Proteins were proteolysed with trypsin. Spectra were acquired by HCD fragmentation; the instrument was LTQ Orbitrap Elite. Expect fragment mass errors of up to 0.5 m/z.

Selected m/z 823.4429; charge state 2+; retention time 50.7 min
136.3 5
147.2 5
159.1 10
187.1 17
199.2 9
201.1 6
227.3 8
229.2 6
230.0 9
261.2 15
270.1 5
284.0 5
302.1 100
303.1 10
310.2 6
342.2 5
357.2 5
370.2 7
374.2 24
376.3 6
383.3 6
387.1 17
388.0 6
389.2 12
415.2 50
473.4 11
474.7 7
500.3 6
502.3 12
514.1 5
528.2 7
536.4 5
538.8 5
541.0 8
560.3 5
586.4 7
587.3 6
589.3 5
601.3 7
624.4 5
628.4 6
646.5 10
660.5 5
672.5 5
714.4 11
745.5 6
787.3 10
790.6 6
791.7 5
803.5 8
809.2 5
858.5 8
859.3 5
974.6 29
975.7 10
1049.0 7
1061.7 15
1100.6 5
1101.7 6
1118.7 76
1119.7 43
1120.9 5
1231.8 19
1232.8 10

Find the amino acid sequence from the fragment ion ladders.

Precursor record: m/z 823.4429 | charge 2+ | neutral mass 1644.871 Da.

y ladder (C-terminus first), start = water + proton (19.018):
y1 147.2: +128.2 = K/Q
y ion 261.2: +114.0 = maybe N, or G + G
y ion 374.2: +113.0 = L/I
y ion 473.4: +99.2 = V
y ion 586.4: +113.0 = L/I
y ion 714.4: +128.0 = K/Q
y ion 974.6: +260.2 = possibly E + M, or F + L/I, or L/I + M(+15.99), or P + Y
y ion 1061.7: +87.1 = S
y ion 1118.7: +57.0 = G
y ion 1231.8: +113.1 = L/I
Delta mass, final y ion to intact peptide (MH+): 414.1 = a gap, not read here

b ladder (N-terminus first), start = proton (1.007):
b ion 187.1: +186.1 = possibly W, or A + D, or E + G, or S + V
b ion 302.1: +115.0 = D
b ion 415.2: +113.1 = L/I
b ion 528.2: +113.0 = L/I
b ion 672.5: +144.3 = possibly G + S

Putting the steps together: [186.1 Da]DLLGS[260.2 Da](K/Q)LVL[114.0 Da](K/Q). This is not a full sequence. Read L as L or I.

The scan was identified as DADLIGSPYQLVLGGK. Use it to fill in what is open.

The gap of 186.1 is DA, calculated 186.064.
The gap of 260.2 is PY, calculated 260.116.
The gap of 114.0 is GG, calculated 114.043.
Whole peptide: calculated 1644.872 Da, measured 1644.871.

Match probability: 99%
Fragment matches: y1 147.2 | a2 159.1 | b2 187.1 | y3 261.2 | b3 302.1 | y4-NH3 357.2 | y4 374.2 | b4 415.2 | y5 473.4 | a5 500.3 | b5 528.2 | y6 586.4 | b7 672.5 | y7 714.4 | y9 974.6 | y9 iso1 975.7 | y10 1061.7 | y11-H2O 1100.6 | y11-NH3 1101.7 | y11 1118.7 | y11 iso1 1119.7 | y12 1231.8 | y12 iso1 1232.8